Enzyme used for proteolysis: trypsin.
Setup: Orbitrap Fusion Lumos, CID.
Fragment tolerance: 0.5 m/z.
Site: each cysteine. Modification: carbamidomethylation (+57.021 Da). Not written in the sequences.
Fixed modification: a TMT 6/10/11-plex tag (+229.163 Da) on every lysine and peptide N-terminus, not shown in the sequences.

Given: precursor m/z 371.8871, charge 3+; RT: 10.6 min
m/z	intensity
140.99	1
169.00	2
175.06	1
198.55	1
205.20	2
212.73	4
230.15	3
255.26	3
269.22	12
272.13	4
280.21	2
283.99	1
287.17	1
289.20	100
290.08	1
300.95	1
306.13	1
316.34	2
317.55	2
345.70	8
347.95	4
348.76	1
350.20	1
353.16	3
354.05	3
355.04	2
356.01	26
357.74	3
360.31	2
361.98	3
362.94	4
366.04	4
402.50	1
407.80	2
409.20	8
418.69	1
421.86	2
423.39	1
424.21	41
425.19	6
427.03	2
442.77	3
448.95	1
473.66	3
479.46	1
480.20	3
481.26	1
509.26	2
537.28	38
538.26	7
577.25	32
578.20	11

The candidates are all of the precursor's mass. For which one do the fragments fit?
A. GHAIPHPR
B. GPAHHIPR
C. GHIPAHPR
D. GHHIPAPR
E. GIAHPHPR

Chosen: C (GHIPAHPR). A count of matched b and y ions gives 10 for A, 5 for B, 16 for C, 7 for D and 8 for E.

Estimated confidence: 0.99
Assigned peaks:
b_3(2+): 269.22
y_2: 272.13
y_5(2+): 289.20
y_6(2+): 345.70
b_5(2+): 353.16
y_3: 409.20
b_2: 424.21
b_2 M+1: 425.19
y_4: 480.20
a_3: 509.26
b_3: 537.28
b_3 M+1: 538.26
y_5: 577.25
y_5 M+1: 578.20